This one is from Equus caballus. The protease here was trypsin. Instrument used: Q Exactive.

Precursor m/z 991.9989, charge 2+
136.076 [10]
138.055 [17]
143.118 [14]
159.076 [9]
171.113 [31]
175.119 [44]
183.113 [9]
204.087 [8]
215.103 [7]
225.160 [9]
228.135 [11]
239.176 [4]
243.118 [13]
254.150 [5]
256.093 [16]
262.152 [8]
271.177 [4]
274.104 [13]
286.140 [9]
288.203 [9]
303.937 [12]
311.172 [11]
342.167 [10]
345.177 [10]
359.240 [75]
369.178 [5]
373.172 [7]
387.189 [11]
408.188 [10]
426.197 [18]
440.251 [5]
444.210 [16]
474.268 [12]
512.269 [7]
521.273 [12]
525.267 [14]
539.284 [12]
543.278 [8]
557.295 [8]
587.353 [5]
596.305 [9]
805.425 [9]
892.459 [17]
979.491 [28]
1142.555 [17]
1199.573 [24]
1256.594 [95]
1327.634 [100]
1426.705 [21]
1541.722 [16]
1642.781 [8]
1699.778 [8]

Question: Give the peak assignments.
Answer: 1327.63 y13, 1256.59 y12, 359.24 y3, 175.12 y1, 171.11 b2, 979.49 y9, 1199.57 y11, 1426.71 y14, 892.46 y8, 1142.56 y10, 1541.72 y15, 256.09 internal GTD-H2O, 143.12 a2, 274.10 internal GTD, 539.28 b6-H2O, 474.27 y4, 228.14 internal GLG, 387.19 internal LGTD, 136.08 immonium Y, 805.43 y7, 159.08 internal GT, 288.20 y2, 286.14 internal DVA, 557.30 b6, 1642.78 y16, 373.17 internal GTDV, 215.10 internal DV, 587.35 y5, 271.18 y2-NH3

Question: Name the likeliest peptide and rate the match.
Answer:
1) IGLGTDVAGGYSSSMLDAIR | 99%

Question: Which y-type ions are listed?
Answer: y1, y2, y3, y4, y5, y7, y8, y9, y10, y11, y12, y13, y14, y15 and y16.